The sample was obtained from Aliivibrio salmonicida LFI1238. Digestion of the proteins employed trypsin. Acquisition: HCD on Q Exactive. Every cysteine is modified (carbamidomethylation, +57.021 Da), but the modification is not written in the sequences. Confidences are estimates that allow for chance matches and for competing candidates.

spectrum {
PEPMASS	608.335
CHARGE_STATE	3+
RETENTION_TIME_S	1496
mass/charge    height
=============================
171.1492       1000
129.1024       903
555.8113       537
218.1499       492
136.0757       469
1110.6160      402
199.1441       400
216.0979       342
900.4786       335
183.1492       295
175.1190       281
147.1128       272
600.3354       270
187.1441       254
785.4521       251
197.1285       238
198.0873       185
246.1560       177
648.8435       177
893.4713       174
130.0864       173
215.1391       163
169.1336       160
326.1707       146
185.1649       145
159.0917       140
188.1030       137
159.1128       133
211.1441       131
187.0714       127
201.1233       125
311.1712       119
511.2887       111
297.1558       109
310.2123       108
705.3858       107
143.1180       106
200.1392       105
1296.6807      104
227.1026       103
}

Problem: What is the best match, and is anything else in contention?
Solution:
1. VVNTLGEPIDGKGPIDAK [99%]

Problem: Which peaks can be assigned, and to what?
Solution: 147.1128 -> y1 | 218.1499 -> y2 | 600.3354 -> y6 | 785.4521 -> y8 | 900.4786 -> y9 | 1110.6160 -> y11 | 555.8113 -> y11^2+ | 1296.6807 -> y13 | 648.8435 -> y13^2+ | 705.3858 -> y14^2+ | 199.1441 -> b2 | 129.1024 -> y1-H2O | 130.0864 -> y1-NH3 | 200.1392 -> y2-H2O | 201.1233 -> y2-NH3 | 171.1492 -> a2 | 183.1492 -> int. PI-CO | 187.0714 -> int. GE | 187.1441 -> int. TL-CO | 188.1030 -> int. NT-CO | 197.1285 -> int. TL-H2O | 198.0873 -> int. NT-H2O | 211.1441 -> int. PI | 215.1391 -> int. TL | 216.0979 -> int. NT | 227.1026 -> int. EP | 326.1707 -> int. PID | 511.2887 -> int. PIDGK

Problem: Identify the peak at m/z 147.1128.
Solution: The peak at m/z 147.1128 is assigned to y1, which represents the last residue (K), charge 1+.

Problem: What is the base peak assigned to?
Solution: m/z 171.1492 represents a2, namely the first 2 residues (VV), charge 1+, minus CO.